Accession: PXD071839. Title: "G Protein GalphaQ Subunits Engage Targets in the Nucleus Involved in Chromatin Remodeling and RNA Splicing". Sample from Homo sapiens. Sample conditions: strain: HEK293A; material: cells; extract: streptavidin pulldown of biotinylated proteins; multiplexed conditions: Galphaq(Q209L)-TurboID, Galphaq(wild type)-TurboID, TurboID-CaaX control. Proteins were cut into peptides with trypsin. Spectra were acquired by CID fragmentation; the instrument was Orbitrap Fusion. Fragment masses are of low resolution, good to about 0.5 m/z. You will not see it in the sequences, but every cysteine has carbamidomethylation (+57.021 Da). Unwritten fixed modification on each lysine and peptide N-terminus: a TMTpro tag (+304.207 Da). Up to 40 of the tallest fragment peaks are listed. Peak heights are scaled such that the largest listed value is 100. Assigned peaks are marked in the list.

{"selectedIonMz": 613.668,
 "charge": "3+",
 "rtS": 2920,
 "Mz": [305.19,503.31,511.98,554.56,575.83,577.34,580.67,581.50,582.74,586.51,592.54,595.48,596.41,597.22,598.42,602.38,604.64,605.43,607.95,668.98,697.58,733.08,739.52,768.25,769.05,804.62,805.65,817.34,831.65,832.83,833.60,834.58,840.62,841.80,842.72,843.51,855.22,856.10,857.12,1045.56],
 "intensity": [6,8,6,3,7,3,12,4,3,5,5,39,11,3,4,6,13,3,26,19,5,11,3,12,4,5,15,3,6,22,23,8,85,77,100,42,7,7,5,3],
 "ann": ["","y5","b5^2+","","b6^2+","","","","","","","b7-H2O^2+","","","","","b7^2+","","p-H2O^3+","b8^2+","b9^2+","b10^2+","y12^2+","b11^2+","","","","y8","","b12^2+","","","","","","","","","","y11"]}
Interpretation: GKGGNQGEGAAER
P(correct): 99%
Theoretical neutral mass: 1837.9892 Da
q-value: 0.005
Protein: Acyl-CoA 6-desaturase (FADS2, O95864)
Taxon: Homo sapiens
Measured neutral mass: 1837.982 Da